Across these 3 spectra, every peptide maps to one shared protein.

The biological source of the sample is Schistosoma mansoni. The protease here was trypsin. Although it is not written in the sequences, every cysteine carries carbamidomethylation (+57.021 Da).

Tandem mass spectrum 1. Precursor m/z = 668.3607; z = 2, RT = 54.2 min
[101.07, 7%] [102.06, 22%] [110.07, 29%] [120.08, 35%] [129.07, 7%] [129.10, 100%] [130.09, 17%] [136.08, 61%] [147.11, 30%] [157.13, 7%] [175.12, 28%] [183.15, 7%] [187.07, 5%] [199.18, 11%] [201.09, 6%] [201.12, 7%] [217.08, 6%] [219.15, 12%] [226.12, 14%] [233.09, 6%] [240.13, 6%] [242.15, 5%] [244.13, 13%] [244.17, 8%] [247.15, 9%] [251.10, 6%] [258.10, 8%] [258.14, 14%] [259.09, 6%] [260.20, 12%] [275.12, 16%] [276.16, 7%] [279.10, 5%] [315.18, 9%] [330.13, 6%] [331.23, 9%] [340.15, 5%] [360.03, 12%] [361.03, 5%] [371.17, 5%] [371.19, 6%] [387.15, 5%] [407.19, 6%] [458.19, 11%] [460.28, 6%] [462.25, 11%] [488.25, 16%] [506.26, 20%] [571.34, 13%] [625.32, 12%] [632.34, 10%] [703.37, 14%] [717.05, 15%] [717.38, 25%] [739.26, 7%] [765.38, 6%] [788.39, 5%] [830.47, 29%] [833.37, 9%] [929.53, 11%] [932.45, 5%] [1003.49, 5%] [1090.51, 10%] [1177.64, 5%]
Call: YDKVIGAEEALK
Confidence: 0.99
Other candidates: -
What each peak is:
immonium E	102.06
y1-H2O+	129.10
y1-NH3+	130.09
immonium Y	136.08
y1+	147.11
int(IGA)	242.15
a2+	251.10
y2+	260.20
b2+	279.10
int(AEE)	330.13
y3+	331.23
int(IGAE)	371.19
int(GAEE)	387.15
b3+	407.19
y4+	460.28
b4-H2O+	488.25
b4+	506.26
y7+	717.38
y8+	830.47
y9+	929.53

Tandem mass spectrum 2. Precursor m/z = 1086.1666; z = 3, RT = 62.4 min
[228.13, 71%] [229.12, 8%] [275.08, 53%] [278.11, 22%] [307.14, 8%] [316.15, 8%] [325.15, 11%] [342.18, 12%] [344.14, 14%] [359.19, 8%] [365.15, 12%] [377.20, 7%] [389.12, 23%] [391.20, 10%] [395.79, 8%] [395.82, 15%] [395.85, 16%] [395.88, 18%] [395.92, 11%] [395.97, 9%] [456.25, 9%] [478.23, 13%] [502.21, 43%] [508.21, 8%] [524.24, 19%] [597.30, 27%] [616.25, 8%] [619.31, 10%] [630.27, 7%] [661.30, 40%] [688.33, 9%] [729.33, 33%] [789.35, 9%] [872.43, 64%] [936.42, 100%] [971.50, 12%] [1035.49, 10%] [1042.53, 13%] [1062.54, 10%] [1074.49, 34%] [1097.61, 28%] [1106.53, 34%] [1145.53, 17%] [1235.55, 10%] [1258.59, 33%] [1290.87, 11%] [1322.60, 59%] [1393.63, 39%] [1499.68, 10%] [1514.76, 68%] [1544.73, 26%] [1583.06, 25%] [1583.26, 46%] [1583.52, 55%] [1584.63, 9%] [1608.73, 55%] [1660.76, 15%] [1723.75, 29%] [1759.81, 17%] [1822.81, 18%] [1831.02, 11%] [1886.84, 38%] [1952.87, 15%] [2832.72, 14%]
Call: NINCNLSYNLVEVDSQASEAVFQHM(+15.99)ETK
Confidence: 0.99
Other candidates: -
What each peak is:
b2+	228.13
int(VE)	229.12
int(NC)	275.08
int(YN)	278.11
b3-NH3+	325.15
b3+	342.18
int(EVD)	344.14
y3-H2O+	359.19
int(SYN)	365.15
y3+	377.20
int(NCN)	389.12
int(YNL)	391.20
int(NLVE)	456.25
int(NLSY)	478.23
b4+	502.21
y4+	524.24
y5-CH4SO+	597.30
b5+	616.25
y5+	661.30
y12-H2O++	688.33
b6+	729.33
y6+	789.35
y7-CH4SO+	872.43
y7+	936.42
y8+	1035.49
y9-CH4SO+	1042.53
y9+	1106.53
y10+	1235.55
y11+	1322.60
y12+	1393.63
y14-CH4SO+	1544.73
y14+	1608.73
y15+	1723.75
y16+	1822.81

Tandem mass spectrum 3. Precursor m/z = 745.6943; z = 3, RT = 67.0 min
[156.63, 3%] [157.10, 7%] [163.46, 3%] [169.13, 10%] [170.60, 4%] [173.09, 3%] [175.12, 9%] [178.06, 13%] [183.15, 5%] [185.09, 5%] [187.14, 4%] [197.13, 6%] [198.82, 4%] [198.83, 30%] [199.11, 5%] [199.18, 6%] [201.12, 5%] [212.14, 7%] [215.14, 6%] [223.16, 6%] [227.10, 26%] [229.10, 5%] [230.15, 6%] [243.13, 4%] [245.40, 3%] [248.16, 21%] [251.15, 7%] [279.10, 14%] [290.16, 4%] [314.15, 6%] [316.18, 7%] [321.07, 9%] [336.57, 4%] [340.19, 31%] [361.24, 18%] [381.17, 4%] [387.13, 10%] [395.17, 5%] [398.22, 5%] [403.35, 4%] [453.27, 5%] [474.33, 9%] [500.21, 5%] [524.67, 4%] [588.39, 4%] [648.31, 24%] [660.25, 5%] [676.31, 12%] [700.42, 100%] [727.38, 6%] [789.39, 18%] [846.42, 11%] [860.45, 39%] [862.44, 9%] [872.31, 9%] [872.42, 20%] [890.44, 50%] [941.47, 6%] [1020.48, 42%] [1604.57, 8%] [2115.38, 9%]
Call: YDFLHITPPMCCPEILTK
Confidence: 0.99
Other candidates: -
What each peak is:
int(IT-CO)	187.14
int(IT-H2O)	197.13
int(TP)	199.11
int(IT)	215.14
int(LH-CO)	223.16
int(PE)	227.10
int(PM)	229.10
y2-H2O+	230.15
int(EI)	243.13
y2+	248.16
int(LH)	251.15
b2+	279.10
int(CC)	321.07
int(PEI)	340.19
y3+	361.24
int(CPE)	387.13
int(FLH)	398.22
int(PEIL)	453.27
y4+	474.33
int(CPEI)	500.21
a5+	648.31
b5+	676.31
y6+	700.42
b6+	789.39
y7+	860.45
a7+	862.44
b7-H2O+	872.42
b7+	890.44
y8+	1020.48

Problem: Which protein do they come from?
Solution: Sulfide:quinone oxidoreductase, mitochondrial (A0A3Q0KGN3).

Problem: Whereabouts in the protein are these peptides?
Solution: YDKVIGAEEALK (184-195), NINCNLSYNLVEVDSQASEAVFQHMETK (288-315), YDFLHITPPMCCPEILTK (322-339).

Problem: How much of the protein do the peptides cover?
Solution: covered=58; length=494 residues; coverage=12%